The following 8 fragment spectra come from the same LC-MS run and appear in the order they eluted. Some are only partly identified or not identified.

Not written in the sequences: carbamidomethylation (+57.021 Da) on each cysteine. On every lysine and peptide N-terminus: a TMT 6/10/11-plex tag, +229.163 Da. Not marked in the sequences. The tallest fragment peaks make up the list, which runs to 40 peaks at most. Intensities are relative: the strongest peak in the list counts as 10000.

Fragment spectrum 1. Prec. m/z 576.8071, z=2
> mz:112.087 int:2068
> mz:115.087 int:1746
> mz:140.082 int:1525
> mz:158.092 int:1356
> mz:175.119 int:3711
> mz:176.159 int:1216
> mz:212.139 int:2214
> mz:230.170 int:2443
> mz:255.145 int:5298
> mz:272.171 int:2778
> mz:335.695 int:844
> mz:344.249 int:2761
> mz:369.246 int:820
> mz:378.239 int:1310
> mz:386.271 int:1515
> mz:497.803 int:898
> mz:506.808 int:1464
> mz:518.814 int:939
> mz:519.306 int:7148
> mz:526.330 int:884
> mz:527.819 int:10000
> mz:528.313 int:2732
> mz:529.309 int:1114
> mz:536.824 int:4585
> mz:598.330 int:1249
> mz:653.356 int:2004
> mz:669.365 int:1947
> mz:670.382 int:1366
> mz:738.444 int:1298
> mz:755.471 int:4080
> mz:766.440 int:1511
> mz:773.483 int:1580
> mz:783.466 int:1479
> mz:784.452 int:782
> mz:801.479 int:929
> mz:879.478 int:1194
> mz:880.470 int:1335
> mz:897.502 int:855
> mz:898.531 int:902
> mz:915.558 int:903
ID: RAS[Phospho]SGLPR
Estimated confidence: 98%
Modified residues: phosphorylation on S3
Mass error: -1.6 ppm
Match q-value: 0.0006
From protein: Stomatin-like protein 2, mitochondrial (STOML2, Q9UJZ1)
Matched peaks:
> mz:112.087 int:2068 <immonium R-NH3>
> mz:115.087 int:1746 <?>
> mz:140.082 int:1525 <?>
> mz:158.092 int:1356 <y1-NH3>
> mz:175.119 int:3711 <y1>
> mz:176.159 int:1216 <?>
> mz:212.139 int:2214 <?>
> mz:230.170 int:2443 <cleaved tag>
> mz:255.145 int:5298 <y2-NH3>
> mz:272.171 int:2778 <y2>
> mz:335.695 int:844 <b5-H3PO4(2+)>
> mz:344.249 int:2761 <?>
> mz:369.246 int:820 <?>
> mz:378.239 int:1310 <?>
> mz:386.271 int:1515 <b1>
> mz:497.803 int:898 <?>
> mz:506.808 int:1464 <?>
> mz:518.814 int:939 <?>
> mz:519.306 int:7148 <?>
> mz:526.330 int:884 <b3-H3PO4>
> mz:527.819 int:10000 <p-H3PO4(2+)>
> mz:528.313 int:2732 <?>
> mz:529.309 int:1114 <y5>
> mz:536.824 int:4585 <?>
> mz:598.330 int:1249 <y6-H3PO4>
> mz:653.356 int:2004 <?>
> mz:669.365 int:1947 <y7-H3PO4>
> mz:670.382 int:1366 <b5-H3PO4>
> mz:738.444 int:1298 <?>
> mz:755.471 int:4080 <?>
> mz:766.440 int:1511 <?>
> mz:773.483 int:1580 <?>
> mz:783.466 int:1479 <b6-H3PO4>
> mz:784.452 int:782 <?>
> mz:801.479 int:929 <?>
> mz:879.478 int:1194 <?>
> mz:880.470 int:1335 <?>
> mz:897.502 int:855 <?>
> mz:898.531 int:902 <?>
> mz:915.558 int:903 <?>

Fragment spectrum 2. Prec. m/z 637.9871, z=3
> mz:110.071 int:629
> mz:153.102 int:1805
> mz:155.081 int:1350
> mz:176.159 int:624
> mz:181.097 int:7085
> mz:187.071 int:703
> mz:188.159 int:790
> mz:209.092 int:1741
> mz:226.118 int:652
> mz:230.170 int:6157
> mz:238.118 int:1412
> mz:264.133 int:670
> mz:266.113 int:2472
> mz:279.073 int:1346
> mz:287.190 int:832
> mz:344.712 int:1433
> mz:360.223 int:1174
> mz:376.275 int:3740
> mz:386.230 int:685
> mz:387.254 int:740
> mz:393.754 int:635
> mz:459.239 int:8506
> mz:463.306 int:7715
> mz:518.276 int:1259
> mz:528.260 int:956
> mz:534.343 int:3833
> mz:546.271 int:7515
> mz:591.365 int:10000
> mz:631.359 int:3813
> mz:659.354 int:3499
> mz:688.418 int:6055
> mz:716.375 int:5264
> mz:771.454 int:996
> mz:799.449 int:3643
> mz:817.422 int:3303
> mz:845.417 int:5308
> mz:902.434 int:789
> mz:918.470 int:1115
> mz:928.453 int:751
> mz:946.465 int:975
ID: GGDSIGETPT[Phospho]PGASK
Estimated confidence: 95%
Modified residues: phosphorylation on T10
Mass error: +0.1 ppm
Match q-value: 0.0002
From protein: Splicing factor 3B subunit 1 (SF3B1, O75533)
Matched peaks:
> mz:110.071 int:629 <?>
> mz:153.102 int:1805 <?>
> mz:155.081 int:1350 <internal PG>
> mz:176.159 int:624 <?>
> mz:181.097 int:7085 <?>
> mz:187.071 int:703 <internal GE>
> mz:188.159 int:790 <?>
> mz:209.092 int:1741 <?>
> mz:226.118 int:652 <internal PGA>
> mz:230.170 int:6157 <cleaved tag>
> mz:238.118 int:1412 <?>
> mz:264.133 int:670 <?>
> mz:266.113 int:2472 <?>
> mz:279.073 int:1346 <internal PT[Phospho]>
> mz:287.190 int:832 <b1>
> mz:344.712 int:1433 <y5(2+)>
> mz:360.223 int:1174 <?>
> mz:376.275 int:3740 <y1>
> mz:386.230 int:685 <y6-H3PO4(2+)>
> mz:387.254 int:740 <?>
> mz:393.754 int:635 <?>
> mz:459.239 int:8506 <b3>
> mz:463.306 int:7715 <y2>
> mz:518.276 int:1259 <a4>
> mz:528.260 int:956 <b4-H2O>
> mz:534.343 int:3833 <y3>
> mz:546.271 int:7515 <b4>
> mz:591.365 int:10000 <y4>
> mz:631.359 int:3813 <a5>
> mz:659.354 int:3499 <b5>
> mz:688.418 int:6055 <y5>
> mz:716.375 int:5264 <b6>
> mz:771.454 int:996 <y6-H3PO4>
> mz:799.449 int:3643 <?>
> mz:817.422 int:3303 <a7>
> mz:845.417 int:5308 <b7>
> mz:902.434 int:789 <?>
> mz:918.470 int:1115 <a8>
> mz:928.453 int:751 <b8-H2O>
> mz:946.465 int:975 <b8>

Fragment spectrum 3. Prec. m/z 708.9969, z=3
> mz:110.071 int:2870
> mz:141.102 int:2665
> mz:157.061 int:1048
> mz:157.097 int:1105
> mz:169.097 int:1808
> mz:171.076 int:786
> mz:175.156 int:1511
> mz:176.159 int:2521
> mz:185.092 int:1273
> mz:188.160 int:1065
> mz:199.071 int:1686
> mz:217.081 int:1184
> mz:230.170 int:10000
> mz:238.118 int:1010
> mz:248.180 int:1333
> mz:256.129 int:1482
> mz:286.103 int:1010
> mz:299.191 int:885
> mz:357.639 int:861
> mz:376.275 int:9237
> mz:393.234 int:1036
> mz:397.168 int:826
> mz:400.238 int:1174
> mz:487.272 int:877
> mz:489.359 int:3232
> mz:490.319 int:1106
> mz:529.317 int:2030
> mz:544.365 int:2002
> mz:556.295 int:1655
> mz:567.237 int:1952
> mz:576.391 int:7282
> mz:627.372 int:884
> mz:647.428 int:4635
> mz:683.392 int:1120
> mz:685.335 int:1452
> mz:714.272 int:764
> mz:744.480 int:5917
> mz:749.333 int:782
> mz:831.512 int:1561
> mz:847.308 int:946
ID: S[Phospho]TSM[Oxidation]DSGSSESPASLK
Estimated confidence: 95%
Modified residues: phosphorylation on S1 and oxidation on M4
Mass error: -0.5 ppm
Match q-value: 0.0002
From protein: Intersectin-1 (ITSN1, Q15811)
Matched peaks:
> mz:110.071 int:2870 <?>
> mz:141.102 int:2665 <internal PA-CO>
> mz:157.061 int:1048 <?>
> mz:157.097 int:1105 <internal SP-CO>
> mz:169.097 int:1808 <internal PA>
> mz:171.076 int:786 <?>
> mz:175.156 int:1511 <?>
> mz:176.159 int:2521 <?>
> mz:185.092 int:1273 <internal SP>
> mz:188.160 int:1065 <?>
> mz:199.071 int:1686 <internal SE-H2O>
> mz:217.081 int:1184 <internal SE>
> mz:230.170 int:10000 <cleaved tag>
> mz:238.118 int:1010 <internal SPA-H2O>
> mz:248.180 int:1333 <?>
> mz:256.129 int:1482 <internal SPA>
> mz:286.103 int:1010 <?>
> mz:299.191 int:885 <?>
> mz:357.639 int:861 <?>
> mz:376.275 int:9237 <y1>
> mz:393.234 int:1036 <?>
> mz:397.168 int:826 <b1>
> mz:400.238 int:1174 <b2-H3PO4>
> mz:487.272 int:877 <b3-H3PO4>
> mz:489.359 int:3232 <y2>
> mz:490.319 int:1106 <?>
> mz:529.317 int:2030 <?>
> mz:544.365 int:2002 <?>
> mz:556.295 int:1655 <?>
> mz:567.237 int:1952 <b3-H2O>
> mz:576.391 int:7282 <y3>
> mz:627.372 int:884 <?>
> mz:647.428 int:4635 <y4>
> mz:683.392 int:1120 <?>
> mz:685.335 int:1452 <?>
> mz:714.272 int:764 <b4-H2O>
> mz:744.480 int:5917 <y5>
> mz:749.333 int:782 <b5-H3PO4>
> mz:831.512 int:1561 <y6>
> mz:847.308 int:946 <b5>

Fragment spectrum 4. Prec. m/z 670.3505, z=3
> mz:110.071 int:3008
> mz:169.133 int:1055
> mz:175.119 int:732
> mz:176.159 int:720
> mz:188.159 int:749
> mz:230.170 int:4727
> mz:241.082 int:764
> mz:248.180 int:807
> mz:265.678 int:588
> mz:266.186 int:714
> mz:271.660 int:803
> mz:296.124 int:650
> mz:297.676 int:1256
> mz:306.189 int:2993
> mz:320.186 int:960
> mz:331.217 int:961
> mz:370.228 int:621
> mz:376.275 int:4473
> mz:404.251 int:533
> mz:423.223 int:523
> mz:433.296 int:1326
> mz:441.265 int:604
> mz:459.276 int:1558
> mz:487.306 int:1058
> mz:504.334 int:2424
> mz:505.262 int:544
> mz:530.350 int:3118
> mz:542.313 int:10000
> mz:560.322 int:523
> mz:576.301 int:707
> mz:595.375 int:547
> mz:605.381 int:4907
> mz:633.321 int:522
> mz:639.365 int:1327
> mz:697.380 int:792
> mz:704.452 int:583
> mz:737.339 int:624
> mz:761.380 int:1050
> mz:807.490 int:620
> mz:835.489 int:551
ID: TQT[Phospho]PPVEENVTQK
Estimated confidence: 99%
Modified residues: phosphorylation on T3
Mass error: +0.6 ppm
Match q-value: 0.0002
From protein: tRNA N(3)-cytidine methyltransferase METTL2B (METTL2B, Q6P1Q9)
Matched peaks:
> mz:110.071 int:3008 <?>
> mz:169.133 int:1055 <?>
> mz:175.119 int:732 <?>
> mz:176.159 int:720 <?>
> mz:188.159 int:749 <?>
> mz:230.170 int:4727 <cleaved tag>
> mz:241.082 int:764 <?>
> mz:248.180 int:807 <?>
> mz:265.678 int:588 <?>
> mz:266.186 int:714 <?>
> mz:271.660 int:803 <?>
> mz:296.124 int:650 <?>
> mz:297.676 int:1256 <?>
> mz:306.189 int:2993 <?>
> mz:320.186 int:960 <?>
> mz:331.217 int:961 <b1>
> mz:370.228 int:621 <?>
> mz:376.275 int:4473 <y1>
> mz:404.251 int:533 <?>
> mz:423.223 int:523 <internal PPVE>
> mz:433.296 int:1326 <?>
> mz:441.265 int:604 <b2-H2O>
> mz:459.276 int:1558 <b2>
> mz:487.306 int:1058 <y2-NH3>
> mz:504.334 int:2424 <y2>
> mz:505.262 int:544 <?>
> mz:530.350 int:3118 <?>
> mz:542.313 int:10000 <b3-H3PO4>
> mz:560.322 int:523 <?>
> mz:576.301 int:707 <?>
> mz:595.375 int:547 <?>
> mz:605.381 int:4907 <y3>
> mz:633.321 int:522 <?>
> mz:639.365 int:1327 <b4-H3PO4>
> mz:697.380 int:792 <?>
> mz:704.452 int:583 <y4>
> mz:737.339 int:624 <b4>
> mz:761.380 int:1050 <?>
> mz:807.490 int:620 <?>
> mz:835.489 int:551 <b6-H3PO4>

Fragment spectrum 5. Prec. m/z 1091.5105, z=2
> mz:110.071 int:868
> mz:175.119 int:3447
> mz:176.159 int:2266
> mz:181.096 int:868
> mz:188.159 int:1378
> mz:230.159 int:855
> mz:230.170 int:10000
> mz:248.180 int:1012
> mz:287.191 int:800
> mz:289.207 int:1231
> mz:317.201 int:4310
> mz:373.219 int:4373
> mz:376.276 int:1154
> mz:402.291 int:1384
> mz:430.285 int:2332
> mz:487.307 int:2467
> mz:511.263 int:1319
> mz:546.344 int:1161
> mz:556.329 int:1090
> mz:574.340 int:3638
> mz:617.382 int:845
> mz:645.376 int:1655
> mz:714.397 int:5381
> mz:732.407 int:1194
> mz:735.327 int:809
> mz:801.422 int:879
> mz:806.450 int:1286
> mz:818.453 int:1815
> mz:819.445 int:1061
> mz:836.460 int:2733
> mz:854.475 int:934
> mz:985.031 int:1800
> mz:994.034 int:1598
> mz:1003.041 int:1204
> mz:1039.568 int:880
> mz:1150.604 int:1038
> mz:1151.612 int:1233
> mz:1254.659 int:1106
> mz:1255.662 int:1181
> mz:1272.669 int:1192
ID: SLGSAS[Phospho]PGPGQPPLSS[Phospho]PTR
Estimated confidence: 90%
Close rivals: SLGSAS[Phospho]PGPGQPPLS[Phospho]SPTR - 5%
The doubt is over which residue is modified.
Modified residues: phosphorylation on S6 and phosphorylation on S16
Mass error: -0.3 ppm
From protein: Palmitoyltransferase ZDHHC5 (ZDHHC5, Q9C0B5)
Matched peaks (best match):
> mz:110.071 int:868 <?>
> mz:175.119 int:3447 <y1>
> mz:176.159 int:2266 <?>
> mz:181.096 int:868 <?>
> mz:188.159 int:1378 <?>
> mz:230.159 int:855 <?>
> mz:230.170 int:10000 <cleaved tag>
> mz:248.180 int:1012 <?>
> mz:287.191 int:800 <?>
> mz:289.207 int:1231 <a1>
> mz:317.201 int:4310 <b1>
> mz:373.219 int:4373 <y3>
> mz:376.276 int:1154 <?>
> mz:402.291 int:1384 <a2>
> mz:430.285 int:2332 <b2>
> mz:487.307 int:2467 <b3>
> mz:511.263 int:1319 <?>
> mz:546.344 int:1161 <a4>
> mz:556.329 int:1090 <b4-H2O>
> mz:574.340 int:3638 <b4>
> mz:617.382 int:845 <a5>
> mz:645.376 int:1655 <b5>
> mz:714.397 int:5381 <b6-H3PO4>
> mz:732.407 int:1194 <?>
> mz:735.327 int:809 <?>
> mz:801.422 int:879 <?>
> mz:806.450 int:1286 <?>
> mz:818.453 int:1815 <?>
> mz:819.445 int:1061 <?>
> mz:836.460 int:2733 <y8-H3PO4>
> mz:854.475 int:934 <?>
> mz:985.031 int:1800 <?>
> mz:994.034 int:1598 <?>
> mz:1003.041 int:1204 <?>
> mz:1039.568 int:880 <?>
> mz:1150.604 int:1038 <b11-H3PO4>
> mz:1151.612 int:1233 <b11-H3PO4 M+1>
> mz:1254.659 int:1106 <?>
> mz:1255.662 int:1181 <?>
> mz:1272.669 int:1192 <y13-H3PO4>

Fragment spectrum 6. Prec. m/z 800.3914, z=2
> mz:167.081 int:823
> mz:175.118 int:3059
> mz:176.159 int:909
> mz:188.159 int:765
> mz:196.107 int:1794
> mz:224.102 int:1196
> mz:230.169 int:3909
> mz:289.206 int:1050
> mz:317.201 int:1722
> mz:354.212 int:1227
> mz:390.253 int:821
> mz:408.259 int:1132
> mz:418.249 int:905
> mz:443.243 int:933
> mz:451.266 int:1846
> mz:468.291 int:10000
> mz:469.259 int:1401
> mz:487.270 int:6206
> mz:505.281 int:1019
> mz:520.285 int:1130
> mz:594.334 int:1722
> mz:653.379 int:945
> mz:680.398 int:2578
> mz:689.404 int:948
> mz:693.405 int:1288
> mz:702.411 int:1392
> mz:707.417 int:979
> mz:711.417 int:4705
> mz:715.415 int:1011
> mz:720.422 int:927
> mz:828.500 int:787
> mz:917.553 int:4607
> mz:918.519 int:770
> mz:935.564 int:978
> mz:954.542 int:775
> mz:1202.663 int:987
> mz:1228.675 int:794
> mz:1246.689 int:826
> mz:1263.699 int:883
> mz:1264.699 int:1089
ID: STS[Phospho]PIIGS[Phospho]PPVR
Estimated confidence: 99%
Modified residues: phosphorylation on S3 and phosphorylation on S8
Mass error: +0.6 ppm
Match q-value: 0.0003
From protein: Protein PAT1 homolog 1 (PATL1, Q86TB9)
Matched peaks:
> mz:167.081 int:823 <?>
> mz:175.118 int:3059 <y1>
> mz:176.159 int:909 <?>
> mz:188.159 int:765 <?>
> mz:196.107 int:1794 <?>
> mz:224.102 int:1196 <?>
> mz:230.169 int:3909 <cleaved tag>
> mz:289.206 int:1050 <a1>
> mz:317.201 int:1722 <b1>
> mz:354.212 int:1227 <y3-NH3>
> mz:390.253 int:821 <a2>
> mz:408.259 int:1132 <?>
> mz:418.249 int:905 <b2>
> mz:443.243 int:933 <?>
> mz:451.266 int:1846 <y4-NH3>
> mz:468.291 int:10000 <y4>
> mz:469.259 int:1401 <?>
> mz:487.270 int:6206 <b3-H3PO4>
> mz:505.281 int:1019 <?>
> mz:520.285 int:1130 <?>
> mz:594.334 int:1722 <y6-H3PO4>
> mz:653.379 int:945 <?>
> mz:680.398 int:2578 <?>
> mz:689.404 int:948 <?>
> mz:693.405 int:1288 <?>
> mz:702.411 int:1392 <?>
> mz:707.417 int:979 <y7-H3PO4>
> mz:711.417 int:4705 <?>
> mz:715.415 int:1011 <?>
> mz:720.422 int:927 <?>
> mz:828.500 int:787 <?>
> mz:917.553 int:4607 <y9-H3PO4>
> mz:918.519 int:770 <?>
> mz:935.564 int:978 <?>
> mz:954.542 int:775 <?>
> mz:1202.663 int:987 <?>
> mz:1228.675 int:794 <?>
> mz:1246.689 int:826 <?>
> mz:1263.699 int:883 <?>
> mz:1264.699 int:1089 <?>

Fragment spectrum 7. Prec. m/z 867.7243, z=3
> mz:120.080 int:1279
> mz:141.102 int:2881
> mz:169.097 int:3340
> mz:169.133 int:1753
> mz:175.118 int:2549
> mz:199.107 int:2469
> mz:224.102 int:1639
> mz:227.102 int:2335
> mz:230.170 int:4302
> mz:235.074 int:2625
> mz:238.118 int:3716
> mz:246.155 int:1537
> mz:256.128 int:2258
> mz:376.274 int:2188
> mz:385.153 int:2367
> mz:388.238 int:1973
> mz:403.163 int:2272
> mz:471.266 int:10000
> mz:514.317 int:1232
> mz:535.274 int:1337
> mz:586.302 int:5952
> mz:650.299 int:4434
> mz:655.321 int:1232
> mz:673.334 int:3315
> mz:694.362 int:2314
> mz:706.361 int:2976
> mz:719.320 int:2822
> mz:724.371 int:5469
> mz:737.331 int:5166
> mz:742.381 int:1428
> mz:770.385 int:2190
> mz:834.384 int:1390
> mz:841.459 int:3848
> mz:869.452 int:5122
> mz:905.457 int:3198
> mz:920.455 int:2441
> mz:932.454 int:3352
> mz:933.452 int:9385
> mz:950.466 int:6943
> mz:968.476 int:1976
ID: SAM[Oxidation]DSPVPASM[Oxidation]FAPEPSS[Phospho]PGAAR
Estimated confidence: 70%
Close rivals: SAM[Oxidation]DSPVPASM[Oxidation]FAPEPS[Phospho]SPGAAR - 20%; SAM[Oxidation]DSPVPAS[Phospho]M[Oxidation]FAPEPSSPGAAR - 10%
The doubt is over which residue is modified.
From protein: GTP-binding protein 1 (GTPBP1, O00178)
Matched peaks (best match):
> mz:120.080 int:1279 <immonium F>
> mz:141.102 int:2881 <internal PA-CO>
> mz:169.097 int:3340 <internal PA>
> mz:169.133 int:1753 <?>
> mz:175.118 int:2549 <y1>
> mz:199.107 int:2469 <internal PE-CO>
> mz:224.102 int:1639 <?>
> mz:227.102 int:2335 <internal PE>
> mz:230.170 int:4302 <cleaved tag>
> mz:235.074 int:2625 <internal SM[Oxidation]>
> mz:238.118 int:3716 <internal PAS-H2O>
> mz:246.155 int:1537 <y2>
> mz:256.128 int:2258 <internal PAS>
> mz:376.274 int:2188 <?>
> mz:385.153 int:2367 <?>
> mz:388.238 int:1973 <b2>
> mz:403.163 int:2272 <y8-NH3(2+)>
> mz:471.266 int:10000 <y5>
> mz:514.317 int:1232 <?>
> mz:535.274 int:1337 <b3>
> mz:586.302 int:5952 <b4-CH4SO>
> mz:650.299 int:4434 <b4>
> mz:655.321 int:1232 <?>
> mz:673.334 int:3315 <b5-CH4SO>
> mz:694.362 int:2314 <?>
> mz:706.361 int:2976 <?>
> mz:719.320 int:2822 <b5-H2O>
> mz:724.371 int:5469 <y8-H3PO4>
> mz:737.331 int:5166 <b5>
> mz:742.381 int:1428 <?>
> mz:770.385 int:2190 <b6-CH4SO>
> mz:834.384 int:1390 <b6>
> mz:841.459 int:3848 <?>
> mz:869.452 int:5122 <b7-CH4SO>
> mz:905.457 int:3198 <a7>
> mz:920.455 int:2441 <?>
> mz:932.454 int:3352 <?>
> mz:933.452 int:9385 <b7>
> mz:950.466 int:6943 <y10-H3PO4>
> mz:968.476 int:1976 <?>

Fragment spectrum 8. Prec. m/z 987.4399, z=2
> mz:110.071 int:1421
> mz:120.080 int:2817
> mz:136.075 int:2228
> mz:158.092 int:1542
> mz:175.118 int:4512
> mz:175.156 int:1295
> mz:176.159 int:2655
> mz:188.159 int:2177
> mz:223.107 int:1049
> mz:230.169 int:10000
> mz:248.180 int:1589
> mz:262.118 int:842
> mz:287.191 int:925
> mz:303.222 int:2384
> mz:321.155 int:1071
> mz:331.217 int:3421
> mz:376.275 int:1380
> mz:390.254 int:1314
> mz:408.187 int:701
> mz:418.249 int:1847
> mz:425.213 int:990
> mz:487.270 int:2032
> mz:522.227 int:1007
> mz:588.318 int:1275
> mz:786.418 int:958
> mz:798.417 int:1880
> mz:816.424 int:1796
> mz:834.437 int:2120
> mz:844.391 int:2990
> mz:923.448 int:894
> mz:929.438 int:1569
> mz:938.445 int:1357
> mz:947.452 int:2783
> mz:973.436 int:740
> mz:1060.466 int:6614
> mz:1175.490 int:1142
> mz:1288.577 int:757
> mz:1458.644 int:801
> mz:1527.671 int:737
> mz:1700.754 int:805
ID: TSS[Phospho]TLDSEGTFNSYR
Estimated confidence: 75%
Close rivals: TSST[Phospho]LDSEGTFNSYR - 25%
The doubt is over which residue is modified.
From protein: TBC1 domain family member 5 (TBC1D5, Q92609)
Matched peaks (best match):
> mz:110.071 int:1421 <?>
> mz:120.080 int:2817 <immonium F>
> mz:136.075 int:2228 <immonium Y>
> mz:158.092 int:1542 <y1-NH3>
> mz:175.118 int:4512 <y1>
> mz:175.156 int:1295 <?>
> mz:176.159 int:2655 <?>
> mz:188.159 int:2177 <?>
> mz:223.107 int:1049 <?>
> mz:230.169 int:10000 <cleaved tag>
> mz:248.180 int:1589 <?>
> mz:262.118 int:842 <internal FN>
> mz:287.191 int:925 <?>
> mz:303.222 int:2384 <a1>
> mz:321.155 int:1071 <y2-NH3>
> mz:331.217 int:3421 <b1>
> mz:376.275 int:1380 <?>
> mz:390.254 int:1314 <a2>
> mz:408.187 int:701 <y3-NH3>
> mz:418.249 int:1847 <b2>
> mz:425.213 int:990 <y3>
> mz:487.270 int:2032 <b3-H3PO4>
> mz:522.227 int:1007 <y4-NH3>
> mz:588.318 int:1275 <b4-H3PO4>
> mz:786.418 int:958 <?>
> mz:798.417 int:1880 <?>
> mz:816.424 int:1796 <b6-H3PO4>
> mz:834.437 int:2120 <?>
> mz:844.391 int:2990 <y7>
> mz:923.448 int:894 <?>
> mz:929.438 int:1569 <?>
> mz:938.445 int:1357 <p-H3PO4(2+)>
> mz:947.452 int:2783 <?>
> mz:973.436 int:740 <y8>
> mz:1060.466 int:6614 <y9>
> mz:1175.490 int:1142 <y10>
> mz:1288.577 int:757 <y11>
> mz:1458.644 int:801 <y13-H3PO4>
> mz:1527.671 int:737 <?>
> mz:1700.754 int:805 <?>

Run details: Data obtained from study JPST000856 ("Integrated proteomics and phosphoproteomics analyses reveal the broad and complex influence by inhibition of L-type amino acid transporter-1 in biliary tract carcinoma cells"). The sample material stems from Homo sapiens. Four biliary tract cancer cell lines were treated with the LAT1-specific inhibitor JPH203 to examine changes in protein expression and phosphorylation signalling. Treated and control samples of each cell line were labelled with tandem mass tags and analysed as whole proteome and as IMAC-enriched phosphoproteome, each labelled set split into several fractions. Recorded for this sample: strain: KKU-100; material: biliary tract cancer cells; extract: IMAC phosphopeptide enrichment. The digest was prepared with trypsin. Measured on Q Exactive.